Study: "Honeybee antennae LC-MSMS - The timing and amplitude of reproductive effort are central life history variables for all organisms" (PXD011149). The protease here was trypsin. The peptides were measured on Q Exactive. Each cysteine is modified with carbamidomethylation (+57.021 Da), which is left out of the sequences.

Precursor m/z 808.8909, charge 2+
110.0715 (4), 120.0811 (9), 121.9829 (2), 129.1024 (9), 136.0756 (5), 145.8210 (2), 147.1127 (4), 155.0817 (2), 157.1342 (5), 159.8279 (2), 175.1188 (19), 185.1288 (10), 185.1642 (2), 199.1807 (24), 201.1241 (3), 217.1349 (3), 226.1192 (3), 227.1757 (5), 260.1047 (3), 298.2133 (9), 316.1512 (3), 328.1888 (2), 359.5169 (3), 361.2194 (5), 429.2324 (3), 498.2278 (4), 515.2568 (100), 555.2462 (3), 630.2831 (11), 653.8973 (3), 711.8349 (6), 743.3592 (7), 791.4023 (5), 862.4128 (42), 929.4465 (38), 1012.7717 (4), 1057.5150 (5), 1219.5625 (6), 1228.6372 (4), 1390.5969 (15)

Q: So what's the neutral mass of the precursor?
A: 1615.767 Da, the result of (m/z minus 1.00728) times 2.

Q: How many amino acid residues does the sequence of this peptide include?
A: It contains 13 residues.

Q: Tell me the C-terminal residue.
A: Arginine (R).

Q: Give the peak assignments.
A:
ion	m/z
y1	175.1188
a2	199.1807
internal IS	201.1241
internal PQ	226.1192
b2	227.1757
internal MQ	260.1047
internal ISD	316.1512
b4	429.2324
y4-NH3	498.2278
y4	515.2568
y5	630.2831
y6	743.3592
y7	929.4465
y8	1057.5150
y11	1390.5969

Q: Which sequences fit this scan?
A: LISDMQWIDPQDR
ID confidence: very strong
Lower-ranked matches: none